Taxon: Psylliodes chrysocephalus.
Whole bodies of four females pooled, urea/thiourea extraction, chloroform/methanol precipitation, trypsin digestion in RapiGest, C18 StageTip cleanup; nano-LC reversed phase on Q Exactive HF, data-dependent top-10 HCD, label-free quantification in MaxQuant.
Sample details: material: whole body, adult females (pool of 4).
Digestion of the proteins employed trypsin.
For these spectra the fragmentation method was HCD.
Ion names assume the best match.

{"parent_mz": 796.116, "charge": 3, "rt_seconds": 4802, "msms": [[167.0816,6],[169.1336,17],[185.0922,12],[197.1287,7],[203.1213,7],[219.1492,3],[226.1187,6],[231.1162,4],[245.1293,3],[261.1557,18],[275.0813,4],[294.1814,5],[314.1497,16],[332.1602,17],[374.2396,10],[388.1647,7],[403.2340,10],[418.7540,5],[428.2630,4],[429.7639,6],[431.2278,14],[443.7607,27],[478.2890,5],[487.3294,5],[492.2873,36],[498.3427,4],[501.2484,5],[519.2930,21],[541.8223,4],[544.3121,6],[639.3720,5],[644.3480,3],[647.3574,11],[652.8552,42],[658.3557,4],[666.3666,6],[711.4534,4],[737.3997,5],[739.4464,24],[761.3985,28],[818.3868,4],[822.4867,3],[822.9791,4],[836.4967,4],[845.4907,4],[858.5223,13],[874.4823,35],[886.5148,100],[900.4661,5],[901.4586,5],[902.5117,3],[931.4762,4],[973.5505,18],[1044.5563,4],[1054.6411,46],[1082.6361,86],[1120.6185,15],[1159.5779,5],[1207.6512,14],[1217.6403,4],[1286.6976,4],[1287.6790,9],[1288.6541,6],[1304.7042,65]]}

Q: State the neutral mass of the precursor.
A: Using (m/z − 1.00728) × 3, the mass is 2385.326 Da.

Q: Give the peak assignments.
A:
* 167.0816 = int. PS-H2O
* 169.1336 = int. PV-CO
* 185.0922 = int. PS
* 197.1287 = int. PV
* 245.1293 = int. FP
* 261.1557 = y2
* 275.0813 = int. NC(+57.02)
* 294.1814 = int. PVP
* 314.1497 = int. PSF-H2O
* 332.1602 = int. PSF
* 374.2396 = y3
* 388.1647 = int. LNC(+57.02)
* 428.2630 = b4
* 431.2278 = int. VPSF
* 443.7607 = b8^2
* 487.3294 = y4
* 492.2873 = b9^2
* 501.2484 = int. LNC(+57.02)L
* 541.8223 = b10^2
* 544.3121 = int. PSFVL
* 644.3480 = y11-NH3^2
* 647.3574 = y5
* 652.8552 = y11^2
* 658.3557 = int. PSFVLN
* 711.4534 = a7
* 739.4464 = b7
* 761.3985 = y6
* 858.5223 = a8
* 874.4823 = y7
* 886.5148 = b8
* 973.5505 = y8
* 1054.6411 = a10
* 1082.6361 = b10
* 1120.6185 = y9
* 1207.6512 = y10
* 1286.6976 = y11-H2O
* 1287.6790 = y11-NH3
* 1304.7042 = y11

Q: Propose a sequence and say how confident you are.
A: {"ALSRPTLFPVPSFVLNC(+57.02)LLNK": "99%"}

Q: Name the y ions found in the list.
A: y2, y3, y4, y5, y6, y7, y8, y9, y10 and y11.

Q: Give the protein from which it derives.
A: Epimerase family protein SDR39U1 (PSYICH_LOCUS15132, A0A9P0DBH0), residues 252 to 272.

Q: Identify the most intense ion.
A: Assignment for m/z 886.5148: b8, i.e. the first 8 residues (ALSRPTLF), charge 1+.

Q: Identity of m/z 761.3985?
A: mz=761.3985; ion=y6; description=the last 6 residues (NCLLNK), charge 1+